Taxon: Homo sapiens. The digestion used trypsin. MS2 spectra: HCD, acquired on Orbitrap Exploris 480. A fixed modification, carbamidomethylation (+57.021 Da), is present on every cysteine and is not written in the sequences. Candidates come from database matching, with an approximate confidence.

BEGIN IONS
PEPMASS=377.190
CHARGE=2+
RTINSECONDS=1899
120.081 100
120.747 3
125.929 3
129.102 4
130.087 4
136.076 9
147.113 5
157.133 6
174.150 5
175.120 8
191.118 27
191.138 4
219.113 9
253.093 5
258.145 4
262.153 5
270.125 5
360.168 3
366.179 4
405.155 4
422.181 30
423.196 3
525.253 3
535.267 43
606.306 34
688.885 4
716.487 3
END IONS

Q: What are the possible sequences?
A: FAAAMSR
Chance of being right: 0.90
Also possible: none

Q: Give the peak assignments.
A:
| m/z | ion |
|---|---|
| 120.081 | immonium F |
| 175.120 | y1 |
| 191.118 | a2 |
| 219.113 | b2 |
| 262.153 | y2 |
| 535.267 | y5 |
| 606.306 | y6 |

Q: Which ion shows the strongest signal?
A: That peak, m/z 120.081, is immonium F: the immonium ion of phenylalanine.

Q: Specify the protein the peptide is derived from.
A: Apolipoprotein B-100 (APOB, P04114), residues 122 to 128.

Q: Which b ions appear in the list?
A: b2.

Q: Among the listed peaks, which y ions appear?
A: y1, y2, y5 and y6.